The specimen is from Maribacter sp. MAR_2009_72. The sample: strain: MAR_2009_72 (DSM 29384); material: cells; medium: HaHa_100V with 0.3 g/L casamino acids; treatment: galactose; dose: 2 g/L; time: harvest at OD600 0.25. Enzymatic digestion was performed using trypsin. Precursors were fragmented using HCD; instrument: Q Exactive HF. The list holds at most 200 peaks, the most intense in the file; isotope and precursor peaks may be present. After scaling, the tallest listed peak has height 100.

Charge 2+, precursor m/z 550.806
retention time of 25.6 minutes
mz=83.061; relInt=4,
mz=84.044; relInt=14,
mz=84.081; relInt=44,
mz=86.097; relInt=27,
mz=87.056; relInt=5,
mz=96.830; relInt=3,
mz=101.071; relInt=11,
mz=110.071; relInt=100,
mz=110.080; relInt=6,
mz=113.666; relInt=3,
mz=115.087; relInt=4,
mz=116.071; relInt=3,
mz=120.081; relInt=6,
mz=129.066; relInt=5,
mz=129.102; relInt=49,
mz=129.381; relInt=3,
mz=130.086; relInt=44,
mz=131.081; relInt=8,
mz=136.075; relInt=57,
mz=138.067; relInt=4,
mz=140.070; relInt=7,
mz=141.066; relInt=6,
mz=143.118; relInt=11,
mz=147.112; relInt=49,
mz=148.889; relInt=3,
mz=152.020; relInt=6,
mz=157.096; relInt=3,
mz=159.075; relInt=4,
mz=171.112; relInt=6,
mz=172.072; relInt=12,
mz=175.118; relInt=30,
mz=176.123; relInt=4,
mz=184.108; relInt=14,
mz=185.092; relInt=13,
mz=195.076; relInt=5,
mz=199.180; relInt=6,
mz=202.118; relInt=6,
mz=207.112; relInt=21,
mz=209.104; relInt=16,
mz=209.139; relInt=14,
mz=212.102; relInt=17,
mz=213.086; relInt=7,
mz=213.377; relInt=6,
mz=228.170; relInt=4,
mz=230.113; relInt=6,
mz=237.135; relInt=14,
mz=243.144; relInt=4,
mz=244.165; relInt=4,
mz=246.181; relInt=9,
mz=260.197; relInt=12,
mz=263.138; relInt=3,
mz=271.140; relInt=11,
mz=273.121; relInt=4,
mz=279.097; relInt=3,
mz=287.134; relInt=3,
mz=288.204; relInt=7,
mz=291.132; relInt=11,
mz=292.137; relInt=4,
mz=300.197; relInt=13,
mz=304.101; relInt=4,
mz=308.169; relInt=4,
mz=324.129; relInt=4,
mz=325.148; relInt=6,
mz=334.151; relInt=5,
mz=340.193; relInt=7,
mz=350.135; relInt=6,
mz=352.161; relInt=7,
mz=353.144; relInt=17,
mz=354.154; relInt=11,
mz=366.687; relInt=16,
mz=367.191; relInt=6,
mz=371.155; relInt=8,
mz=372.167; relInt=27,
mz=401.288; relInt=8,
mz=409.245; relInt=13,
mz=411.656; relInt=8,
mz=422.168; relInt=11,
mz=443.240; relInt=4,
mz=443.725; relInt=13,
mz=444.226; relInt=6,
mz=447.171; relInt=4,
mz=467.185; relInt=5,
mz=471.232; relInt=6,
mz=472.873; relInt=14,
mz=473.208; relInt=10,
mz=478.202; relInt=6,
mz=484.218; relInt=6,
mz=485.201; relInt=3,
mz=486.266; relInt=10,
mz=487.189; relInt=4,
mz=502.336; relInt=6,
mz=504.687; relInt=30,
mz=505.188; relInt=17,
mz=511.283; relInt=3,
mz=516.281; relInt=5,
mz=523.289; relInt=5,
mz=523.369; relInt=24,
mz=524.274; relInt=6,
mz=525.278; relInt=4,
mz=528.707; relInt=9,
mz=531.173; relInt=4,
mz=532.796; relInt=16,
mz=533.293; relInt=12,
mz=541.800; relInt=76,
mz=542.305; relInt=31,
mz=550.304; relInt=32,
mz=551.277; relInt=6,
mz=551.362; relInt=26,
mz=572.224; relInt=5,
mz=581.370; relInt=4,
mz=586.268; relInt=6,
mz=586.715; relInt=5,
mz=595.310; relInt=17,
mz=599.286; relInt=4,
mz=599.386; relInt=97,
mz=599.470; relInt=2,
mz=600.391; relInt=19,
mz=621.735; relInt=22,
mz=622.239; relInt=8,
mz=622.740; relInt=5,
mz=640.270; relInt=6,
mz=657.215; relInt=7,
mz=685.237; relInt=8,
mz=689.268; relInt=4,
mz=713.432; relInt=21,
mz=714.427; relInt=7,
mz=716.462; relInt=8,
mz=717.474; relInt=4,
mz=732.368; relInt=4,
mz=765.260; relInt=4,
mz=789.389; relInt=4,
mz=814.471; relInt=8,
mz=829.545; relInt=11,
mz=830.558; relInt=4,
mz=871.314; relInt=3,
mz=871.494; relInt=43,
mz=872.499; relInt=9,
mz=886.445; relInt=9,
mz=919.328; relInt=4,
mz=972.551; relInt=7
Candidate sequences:
- QTGTNPTLIR 99%
PTMs: none | Chemical formula: C46H81N15O16 | Theoretical neutral mass: 1099.5986 Da | Intensity explained: 29% | Backbone bonds with an ion: 9 of 9 | Precursor neutral mass: 1099.597 Da | Order taken from the database: none
Matched peaks: y1 (175.118), y2 (288.204), y3 (401.288), y4 (502.336), y5 (599.386), y5++ (300.197), y6 (713.432), y7 (814.471), y8 (871.494), y9 (972.551), b2 (230.113), b3 (287.134), b6 (599.286), y5-H2O (581.370), b2-H2O (212.102), b2-NH3 (213.086), b4-NH3 (371.155), b5-H2O (484.218), b5-NH3 (485.201), a1 (101.071), a2 (202.118), precursor-H2O++ (541.800), int(GTN) (273.121), Q-NH3 immonium (84.044), L/I immonium (86.097), N immonium (87.056), y1 isotope (176.123), precursor-H2O++ isotope (542.305), y5 isotope (600.391), y8 isotope (872.499)